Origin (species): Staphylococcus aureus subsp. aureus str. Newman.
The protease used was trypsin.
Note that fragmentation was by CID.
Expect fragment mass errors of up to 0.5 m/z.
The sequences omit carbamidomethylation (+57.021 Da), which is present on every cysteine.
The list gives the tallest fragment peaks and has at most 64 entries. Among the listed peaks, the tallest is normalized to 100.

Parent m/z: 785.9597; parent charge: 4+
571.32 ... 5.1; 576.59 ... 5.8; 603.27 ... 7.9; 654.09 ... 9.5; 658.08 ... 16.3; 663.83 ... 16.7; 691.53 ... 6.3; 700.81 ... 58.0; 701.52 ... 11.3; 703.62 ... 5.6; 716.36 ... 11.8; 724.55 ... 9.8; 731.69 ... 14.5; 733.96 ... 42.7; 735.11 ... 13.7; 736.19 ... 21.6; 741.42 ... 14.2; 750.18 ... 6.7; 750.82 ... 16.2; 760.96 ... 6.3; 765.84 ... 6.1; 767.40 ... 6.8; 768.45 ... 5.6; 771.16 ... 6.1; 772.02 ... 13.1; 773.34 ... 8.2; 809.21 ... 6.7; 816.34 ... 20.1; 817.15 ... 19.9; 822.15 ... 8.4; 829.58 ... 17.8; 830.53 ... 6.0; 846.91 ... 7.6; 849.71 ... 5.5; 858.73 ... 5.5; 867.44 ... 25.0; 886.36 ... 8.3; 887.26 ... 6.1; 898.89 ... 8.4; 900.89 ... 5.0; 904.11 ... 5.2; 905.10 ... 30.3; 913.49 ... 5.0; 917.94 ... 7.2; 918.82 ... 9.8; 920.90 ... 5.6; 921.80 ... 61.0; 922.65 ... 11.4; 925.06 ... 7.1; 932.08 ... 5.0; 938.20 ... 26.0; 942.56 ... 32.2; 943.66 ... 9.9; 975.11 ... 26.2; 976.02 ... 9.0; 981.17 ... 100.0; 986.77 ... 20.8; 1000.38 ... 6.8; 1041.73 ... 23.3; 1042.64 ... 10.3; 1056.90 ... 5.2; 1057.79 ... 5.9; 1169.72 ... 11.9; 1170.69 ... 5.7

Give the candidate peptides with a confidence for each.
TVEVLK(+8)QDQNK(+8)PLPVEHQVLIIYALTK(+8) - 99%

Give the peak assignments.
- 981.17: y25³⁺
- 921.80: y16²⁺
- 700.81: b18³⁺
- 733.96: b19³⁺
- 942.56: y8
- 905.10: y23³⁺
- 938.20: y24³⁺
- 867.44: y22³⁺
- 1041.73: y9
- 986.77: b17²⁺
- 829.58: y7
- 1169.72: y10
- 716.36: y6
- 1042.64: y9 iso1
- 943.66: y8 iso1
- 822.15: y21³⁺
- 603.27: y5
- 830.53: y7 iso1
- 1170.69: y10 iso1

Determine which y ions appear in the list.
y5, y6, y7, y8, y9, y10, y16, y21, y22, y23, y24 and y25.

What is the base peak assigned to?
That peak, m/z 981.17, is y25³⁺: the last 25 residues (EVLKQDQNKPLPVEHQVLIIYALTK), charge 3+.

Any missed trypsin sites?
No site was missed.